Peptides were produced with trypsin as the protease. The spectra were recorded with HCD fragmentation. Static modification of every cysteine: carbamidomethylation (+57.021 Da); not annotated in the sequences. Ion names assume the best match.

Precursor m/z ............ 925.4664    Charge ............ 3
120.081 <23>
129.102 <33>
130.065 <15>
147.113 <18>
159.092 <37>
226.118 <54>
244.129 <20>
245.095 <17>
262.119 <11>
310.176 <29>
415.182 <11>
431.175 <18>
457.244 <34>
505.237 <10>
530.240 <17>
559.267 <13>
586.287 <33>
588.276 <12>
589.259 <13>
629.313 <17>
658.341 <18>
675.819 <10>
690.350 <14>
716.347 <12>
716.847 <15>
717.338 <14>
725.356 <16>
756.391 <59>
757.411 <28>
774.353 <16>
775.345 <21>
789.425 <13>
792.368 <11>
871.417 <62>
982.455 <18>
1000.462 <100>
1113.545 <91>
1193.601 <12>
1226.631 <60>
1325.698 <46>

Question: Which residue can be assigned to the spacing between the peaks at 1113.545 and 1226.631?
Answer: Between the peaks lies a gap of 113.086, matching leucine or isoleucine (L/I), for which the residue mass is 113.084.

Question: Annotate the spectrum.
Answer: 147.11 [y1], 310.18 [y2], 457.24 [y3], 586.29 [y4], 756.39 [y6], 871.42 [y7], 1000.46 [y8], 1113.55 [y9], 1226.63 [y10], 1325.70 [y11], 244.13 [b3], 505.24 [b5], 792.37 [b7], 675.82 [b11 2+], 725.36 [b12 2+], 129.10 [y1-H2O], 982.46 [y8-H2O], 226.12 [b3-H2O], 588.28 [b6-H2O], 589.26 [b6-NH3], 774.35 [b7-H2O], 775.35 [b7-NH3], 716.35 [b12-H2O 2+], 245.10 [PM(ox) internal], 262.12 [FN internal], 415.18 [LEDG internal], 431.18 [PM(ox)W internal], 530.24 [PM(ox)WV internal], 559.27 [WKPM(ox) internal], 629.31 [PM(ox)WVV internal], 120.08 [F immonium], 159.09 [W immonium], 716.85 [b12-H2O 2+ 13C]

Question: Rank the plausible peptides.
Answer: GSVFNTWKPM(ox)WVVLLEDGIEFYK
Conf.: near certain, 99%